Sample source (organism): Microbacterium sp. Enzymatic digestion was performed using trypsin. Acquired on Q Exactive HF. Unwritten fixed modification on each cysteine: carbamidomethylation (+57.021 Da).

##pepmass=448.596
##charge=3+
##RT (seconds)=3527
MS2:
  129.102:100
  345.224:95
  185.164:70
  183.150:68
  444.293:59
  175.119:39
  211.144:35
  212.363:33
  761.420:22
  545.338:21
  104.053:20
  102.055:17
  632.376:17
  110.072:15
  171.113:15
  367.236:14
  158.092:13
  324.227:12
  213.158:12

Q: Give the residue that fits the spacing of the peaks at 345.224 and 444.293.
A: Gap 99.069: valine (V), residue mass 99.068.

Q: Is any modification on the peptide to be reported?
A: No, there is none to report.

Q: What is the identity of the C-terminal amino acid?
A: R, arginine.

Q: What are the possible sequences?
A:
1) MKPIIESTVGIR (prob. 98%)

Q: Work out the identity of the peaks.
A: Imm-E = 102.06 | Imm-M = 104.05 | y1-17 = 158.09 | int GI = 171.11 | y1 = 175.12 | int PI-28 = 183.15 | int PI = 211.14 | int PII = 324.23 | y3 = 345.22 | y4 = 444.29 | y5 = 545.34 | y6 = 632.38 | y7 = 761.42

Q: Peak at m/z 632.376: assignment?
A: m/z 632.376 is due to y6, that is, the last 6 residues (STVGIR), charge 1+.

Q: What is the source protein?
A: DUF6421 family protein (NMQ05_14960, A0ACD4B4T4, Microbacterium maritypicum), residues 464 to 475 (other genes whose proteins hold it: 3).

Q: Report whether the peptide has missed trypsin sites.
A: Count: 0.

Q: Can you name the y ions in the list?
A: y1, y3, y4, y5, y6 and y7.